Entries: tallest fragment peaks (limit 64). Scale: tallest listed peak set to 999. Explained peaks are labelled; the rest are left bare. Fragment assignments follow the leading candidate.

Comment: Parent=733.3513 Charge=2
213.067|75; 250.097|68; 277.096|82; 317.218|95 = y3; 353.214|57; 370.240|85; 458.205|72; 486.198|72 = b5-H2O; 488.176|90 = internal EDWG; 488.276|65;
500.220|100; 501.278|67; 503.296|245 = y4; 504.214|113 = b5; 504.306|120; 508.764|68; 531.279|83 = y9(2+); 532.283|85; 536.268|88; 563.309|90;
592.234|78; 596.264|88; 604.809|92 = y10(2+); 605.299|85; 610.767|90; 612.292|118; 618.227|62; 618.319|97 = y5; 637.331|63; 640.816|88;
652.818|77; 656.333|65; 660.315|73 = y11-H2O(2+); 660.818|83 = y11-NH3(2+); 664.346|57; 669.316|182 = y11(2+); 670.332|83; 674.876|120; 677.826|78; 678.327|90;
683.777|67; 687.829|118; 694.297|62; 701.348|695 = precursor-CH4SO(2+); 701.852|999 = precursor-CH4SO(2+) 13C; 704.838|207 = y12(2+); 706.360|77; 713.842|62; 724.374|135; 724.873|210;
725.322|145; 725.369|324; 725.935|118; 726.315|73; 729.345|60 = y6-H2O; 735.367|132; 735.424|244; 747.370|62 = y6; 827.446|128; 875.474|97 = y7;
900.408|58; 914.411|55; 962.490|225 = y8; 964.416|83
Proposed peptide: GAEM(ox)VSKEDWGLK
Confidence: 0.99
PTMs: oxidation on M4 | Error: -2.6 ppm | Matched intensity: 44% | Protein match: Small ribosomal subunit protein bS6 (rpsF, A0A444VSC3) | Order not fixed by the main ion series: G11-K13

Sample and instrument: Derived from Flavobacterium sp. F52. Recorded for this sample: material: whole cells; medium: minimal A medium with glucose. The proteins had been digested by trypsin. Tandem mass spectra were obtained on Orbitrap Fusion.